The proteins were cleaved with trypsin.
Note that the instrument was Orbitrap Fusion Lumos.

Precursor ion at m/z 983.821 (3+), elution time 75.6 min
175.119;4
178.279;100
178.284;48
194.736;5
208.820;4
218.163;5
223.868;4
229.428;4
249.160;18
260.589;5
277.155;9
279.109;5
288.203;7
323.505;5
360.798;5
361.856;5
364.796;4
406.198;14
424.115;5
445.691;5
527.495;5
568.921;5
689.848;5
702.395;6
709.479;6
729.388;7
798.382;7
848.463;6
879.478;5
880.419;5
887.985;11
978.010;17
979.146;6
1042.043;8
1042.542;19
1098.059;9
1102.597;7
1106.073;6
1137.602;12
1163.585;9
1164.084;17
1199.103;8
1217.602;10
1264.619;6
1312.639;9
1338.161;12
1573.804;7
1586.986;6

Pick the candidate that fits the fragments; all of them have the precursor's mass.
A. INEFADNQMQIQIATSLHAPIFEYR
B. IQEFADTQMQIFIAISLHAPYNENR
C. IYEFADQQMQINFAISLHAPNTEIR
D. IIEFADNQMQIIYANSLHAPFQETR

C
Matched b and y ions per candidate: 1 for A, 2 for B, 12 for C and 1 for D.

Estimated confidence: 0.99
Explained peaks: 175.12 [y(1) +R]; 288.20 [y(2) +I]; 729.39 [y(6)]; 1137.60 [y(10)]; 848.46 [y(15) 2+]; 978.01 [y(17) 2+ +MQ]; 1042.04 [y(18) 2+ +Q]; 1106.07 [y(19) 2+ +Q]; 1163.59 [y(20) 2+ +D]; 1199.10 [y(21) 2+ +A]; 277.16 [b(2) +IY]; 406.20 [b(3) +E]; 249.16 [a(2)]; 1042.54 [y(18) 2+ M+1]; 1164.08 [y(20) 2+ M+1]